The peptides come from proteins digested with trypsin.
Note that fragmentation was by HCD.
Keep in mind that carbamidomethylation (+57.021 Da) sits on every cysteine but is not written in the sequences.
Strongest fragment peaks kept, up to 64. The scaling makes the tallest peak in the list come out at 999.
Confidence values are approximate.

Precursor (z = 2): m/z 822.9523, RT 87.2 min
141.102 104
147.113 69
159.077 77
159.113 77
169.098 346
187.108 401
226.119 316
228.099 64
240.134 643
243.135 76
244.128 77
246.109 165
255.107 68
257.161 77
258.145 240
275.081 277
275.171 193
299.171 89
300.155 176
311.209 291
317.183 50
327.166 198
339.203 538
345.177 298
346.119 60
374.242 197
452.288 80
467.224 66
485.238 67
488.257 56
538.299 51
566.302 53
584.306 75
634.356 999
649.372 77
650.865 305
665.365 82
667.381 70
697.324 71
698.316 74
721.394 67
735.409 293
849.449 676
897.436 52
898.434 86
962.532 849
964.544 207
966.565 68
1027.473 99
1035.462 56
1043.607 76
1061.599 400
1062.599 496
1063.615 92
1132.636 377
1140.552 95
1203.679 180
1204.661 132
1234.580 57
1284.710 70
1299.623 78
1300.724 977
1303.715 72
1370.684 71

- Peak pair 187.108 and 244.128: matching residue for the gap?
  Peak-to-peak difference 57.020; matches glycine (G), residue mass 57.021.

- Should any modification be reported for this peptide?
  Negative.

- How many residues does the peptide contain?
  The peptide has 16 residues.

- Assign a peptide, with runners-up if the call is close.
  - VSGTPAAVINTPYVQK	99%

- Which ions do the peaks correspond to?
  y1 = 147.113 | int(GT) = 159.077 | a2 = 159.113 | b2-H2O = 169.098 | b2 = 187.108 | b3-H2O = 226.119 | int(SGT-H2O) = 228.099 | int(PAA) = 240.134 | b3 = 244.128 | int(SGT) = 246.109 | y2-H2O = 257.161 | y2-NH3 = 258.145 | y2 = 275.171 | a4 = 317.183 | b4-H2O = 327.166 | int(PAAV) = 339.203 | b4 = 345.177 | y3 = 374.242 | int(PAAVI) = 452.288 | b7 = 584.306 | y5 = 634.356 | y12++ = 650.865 | b8-H2O = 665.365 | y14-NH3++ = 721.394 | y6 = 735.409 | y7 = 849.449 | y8 = 962.532 | y9 = 1061.599 | y9 M+1 = 1062.599 | y10 = 1132.636 | y11 = 1203.679 | y12 = 1300.724

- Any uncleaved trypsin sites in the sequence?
  There are none.

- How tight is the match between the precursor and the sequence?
  Against the calculated m/z of 822.9514, the error is +1.1 ppm.

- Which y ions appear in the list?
  y1, y2, y3, y5, y6, y7, y8, y9, y10, y11 and y12.